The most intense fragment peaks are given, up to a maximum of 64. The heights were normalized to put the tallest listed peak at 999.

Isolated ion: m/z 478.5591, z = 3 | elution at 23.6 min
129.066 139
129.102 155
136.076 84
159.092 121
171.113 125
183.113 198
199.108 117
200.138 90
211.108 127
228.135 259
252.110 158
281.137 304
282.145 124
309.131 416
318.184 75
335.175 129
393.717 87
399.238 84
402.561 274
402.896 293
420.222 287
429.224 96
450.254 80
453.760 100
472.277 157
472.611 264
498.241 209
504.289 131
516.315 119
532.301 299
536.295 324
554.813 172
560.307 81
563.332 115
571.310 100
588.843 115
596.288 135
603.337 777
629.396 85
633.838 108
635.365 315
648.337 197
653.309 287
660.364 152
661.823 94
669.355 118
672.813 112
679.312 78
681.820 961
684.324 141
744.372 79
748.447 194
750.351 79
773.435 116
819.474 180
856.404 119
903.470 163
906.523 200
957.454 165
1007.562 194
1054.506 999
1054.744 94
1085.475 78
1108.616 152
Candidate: AGGGHPTTAWYGMK
P(correct): 0.99
Other possibilities: none close
Modified residues: none
Formula: C64H92N18O18S
Precursor mass error: -0.2 ppm
Share of listed intensity explained: 36%
Bonds covered: 10 of 13
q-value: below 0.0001
From protein: Prolipoprotein diacylglyceryl transferase (lgt, A0A0D8FWM8)
Position in protein: 143-156
Neutral mass: 1432.655 Da
Cleavage: one end was not made by the enzyme
Residues the ladder does not order: G12-K14
Annotated peaks: b2 129.066, y1-H2O 129.102, imm(Y) 136.076, imm(W) 159.092, int(GGH) 252.110, int(GGGH) 309.131, y3 335.175, y4 498.241, y10^2 596.288, y12^2 653.309, y13-H2O^2 672.813, b8 679.312, y13^2 681.820, y5 684.324, b9 750.351, y7 856.404, y8 957.454, y9 1054.506

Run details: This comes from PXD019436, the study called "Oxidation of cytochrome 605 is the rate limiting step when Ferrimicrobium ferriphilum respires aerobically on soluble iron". The sample originates from Ferrimicrobium acidiphilum DSM 19497. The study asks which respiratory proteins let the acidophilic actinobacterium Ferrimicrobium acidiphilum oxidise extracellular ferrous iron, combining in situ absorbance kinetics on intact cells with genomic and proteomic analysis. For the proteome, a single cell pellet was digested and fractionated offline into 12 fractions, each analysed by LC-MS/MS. The sample: strain: DSM 19497; material: cells. enzyme=trypsin. Instrument: Orbitrap Fusion; fragmentation: HCD.